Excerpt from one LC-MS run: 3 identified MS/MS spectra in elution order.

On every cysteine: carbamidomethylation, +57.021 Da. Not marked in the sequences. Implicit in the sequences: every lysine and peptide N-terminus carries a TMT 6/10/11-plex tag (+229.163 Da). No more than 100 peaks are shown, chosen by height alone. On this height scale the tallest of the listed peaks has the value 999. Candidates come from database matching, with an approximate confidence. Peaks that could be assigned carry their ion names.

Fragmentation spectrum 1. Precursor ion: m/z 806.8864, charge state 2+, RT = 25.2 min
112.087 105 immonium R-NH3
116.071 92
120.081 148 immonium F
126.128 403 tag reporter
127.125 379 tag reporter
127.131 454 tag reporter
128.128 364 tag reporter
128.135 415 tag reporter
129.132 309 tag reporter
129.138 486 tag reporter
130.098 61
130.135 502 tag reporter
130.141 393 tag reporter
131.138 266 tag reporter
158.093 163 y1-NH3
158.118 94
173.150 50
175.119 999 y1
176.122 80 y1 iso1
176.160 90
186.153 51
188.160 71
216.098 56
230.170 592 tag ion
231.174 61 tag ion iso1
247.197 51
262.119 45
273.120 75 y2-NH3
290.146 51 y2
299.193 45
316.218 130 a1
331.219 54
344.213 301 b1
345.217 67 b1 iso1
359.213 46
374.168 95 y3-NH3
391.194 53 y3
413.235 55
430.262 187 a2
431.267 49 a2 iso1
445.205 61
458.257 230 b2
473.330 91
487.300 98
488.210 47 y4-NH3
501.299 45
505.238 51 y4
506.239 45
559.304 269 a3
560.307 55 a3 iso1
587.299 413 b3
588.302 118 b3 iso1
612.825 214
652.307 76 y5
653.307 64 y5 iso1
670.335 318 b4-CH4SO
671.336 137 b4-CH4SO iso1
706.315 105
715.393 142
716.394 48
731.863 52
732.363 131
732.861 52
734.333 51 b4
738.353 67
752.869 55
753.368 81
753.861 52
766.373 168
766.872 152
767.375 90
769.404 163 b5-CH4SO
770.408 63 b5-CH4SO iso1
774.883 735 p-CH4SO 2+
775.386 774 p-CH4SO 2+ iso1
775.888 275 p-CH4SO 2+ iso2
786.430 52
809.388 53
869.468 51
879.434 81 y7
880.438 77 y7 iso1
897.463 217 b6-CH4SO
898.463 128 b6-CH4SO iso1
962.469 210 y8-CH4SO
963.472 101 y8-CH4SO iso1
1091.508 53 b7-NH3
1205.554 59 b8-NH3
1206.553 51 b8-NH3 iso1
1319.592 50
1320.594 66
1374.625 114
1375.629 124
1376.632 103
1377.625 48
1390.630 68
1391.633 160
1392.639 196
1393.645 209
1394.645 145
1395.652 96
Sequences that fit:
  NNEM(ox)VQFNTDR (high)
Source protein: Myotilin (Myot, Q9JIF9)
Taxon: Mus musculus
Measured neutral mass: 1611.758 Da

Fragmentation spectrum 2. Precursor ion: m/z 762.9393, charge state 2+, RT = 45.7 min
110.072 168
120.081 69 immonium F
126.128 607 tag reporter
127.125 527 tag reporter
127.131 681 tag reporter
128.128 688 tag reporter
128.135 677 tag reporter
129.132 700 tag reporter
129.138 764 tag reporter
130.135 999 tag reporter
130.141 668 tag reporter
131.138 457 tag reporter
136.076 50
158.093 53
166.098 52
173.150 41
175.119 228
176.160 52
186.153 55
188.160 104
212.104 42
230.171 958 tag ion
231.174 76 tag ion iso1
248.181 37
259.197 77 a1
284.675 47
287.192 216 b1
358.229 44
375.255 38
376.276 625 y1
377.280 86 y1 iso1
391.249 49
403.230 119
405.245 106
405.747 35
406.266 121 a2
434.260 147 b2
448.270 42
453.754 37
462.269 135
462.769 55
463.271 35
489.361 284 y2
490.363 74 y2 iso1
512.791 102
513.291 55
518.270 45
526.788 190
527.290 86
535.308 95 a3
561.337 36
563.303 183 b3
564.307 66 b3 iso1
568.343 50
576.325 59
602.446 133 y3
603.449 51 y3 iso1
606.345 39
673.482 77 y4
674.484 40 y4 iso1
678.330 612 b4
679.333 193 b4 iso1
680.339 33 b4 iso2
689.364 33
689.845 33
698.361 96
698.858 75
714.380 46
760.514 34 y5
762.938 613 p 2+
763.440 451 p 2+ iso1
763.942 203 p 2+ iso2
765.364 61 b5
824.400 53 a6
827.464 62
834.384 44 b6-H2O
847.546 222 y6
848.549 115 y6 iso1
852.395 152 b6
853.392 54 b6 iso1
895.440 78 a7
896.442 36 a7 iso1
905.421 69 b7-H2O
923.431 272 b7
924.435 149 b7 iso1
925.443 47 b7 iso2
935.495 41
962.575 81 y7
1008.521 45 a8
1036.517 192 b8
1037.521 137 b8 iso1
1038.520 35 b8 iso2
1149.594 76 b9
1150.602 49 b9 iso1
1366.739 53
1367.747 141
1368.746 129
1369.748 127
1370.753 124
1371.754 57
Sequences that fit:
  GFEDSSALLK (high)
Source protein: Deoxyhypusine hydroxylase (Dohh, Q99LN9)
Taxon: Mus musculus
Measured neutral mass: 1523.864 Da

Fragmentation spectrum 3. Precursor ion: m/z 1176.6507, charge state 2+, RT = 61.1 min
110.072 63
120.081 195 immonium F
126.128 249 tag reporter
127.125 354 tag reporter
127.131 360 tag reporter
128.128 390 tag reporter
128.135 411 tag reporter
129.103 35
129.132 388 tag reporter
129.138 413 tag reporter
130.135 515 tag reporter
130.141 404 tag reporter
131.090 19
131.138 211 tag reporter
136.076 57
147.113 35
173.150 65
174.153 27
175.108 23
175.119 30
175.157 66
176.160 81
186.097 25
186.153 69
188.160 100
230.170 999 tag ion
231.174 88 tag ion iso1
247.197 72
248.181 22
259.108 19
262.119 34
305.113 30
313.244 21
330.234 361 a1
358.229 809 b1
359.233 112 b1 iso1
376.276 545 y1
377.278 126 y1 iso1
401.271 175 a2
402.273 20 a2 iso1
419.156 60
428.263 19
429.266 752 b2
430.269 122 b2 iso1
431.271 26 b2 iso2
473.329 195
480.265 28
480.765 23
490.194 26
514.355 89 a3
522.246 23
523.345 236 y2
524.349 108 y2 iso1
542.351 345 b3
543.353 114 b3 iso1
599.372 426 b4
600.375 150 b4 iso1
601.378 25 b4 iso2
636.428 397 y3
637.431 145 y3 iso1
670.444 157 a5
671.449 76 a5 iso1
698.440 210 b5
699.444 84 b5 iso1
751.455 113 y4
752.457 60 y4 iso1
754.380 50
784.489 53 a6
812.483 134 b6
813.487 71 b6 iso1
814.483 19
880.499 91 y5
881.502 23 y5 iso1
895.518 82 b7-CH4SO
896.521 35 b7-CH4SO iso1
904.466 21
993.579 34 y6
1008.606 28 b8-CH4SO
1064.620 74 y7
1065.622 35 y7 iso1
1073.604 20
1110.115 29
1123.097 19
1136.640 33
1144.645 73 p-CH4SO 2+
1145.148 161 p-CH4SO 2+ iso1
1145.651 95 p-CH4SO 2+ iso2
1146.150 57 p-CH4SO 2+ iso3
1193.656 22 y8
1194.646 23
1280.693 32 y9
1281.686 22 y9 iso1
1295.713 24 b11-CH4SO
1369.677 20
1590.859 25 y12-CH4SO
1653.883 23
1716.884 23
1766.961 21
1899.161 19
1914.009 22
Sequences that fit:
  QALGVNM(ox)LSEALEDLFK (high)
Source protein: C2 domain-containing protein 2 (C2cd2, E9Q3C1)
Taxon: Mus musculus
Measured neutral mass: 2351.287 Da

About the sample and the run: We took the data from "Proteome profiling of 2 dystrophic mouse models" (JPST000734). organism=Mus musculus. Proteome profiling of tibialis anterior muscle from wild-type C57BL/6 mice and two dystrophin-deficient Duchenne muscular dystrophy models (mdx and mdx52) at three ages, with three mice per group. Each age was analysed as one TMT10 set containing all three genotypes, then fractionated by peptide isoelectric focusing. Proteolysis was carried out with trypsin. Fragmentation: HCD; instrument: Q Exactive.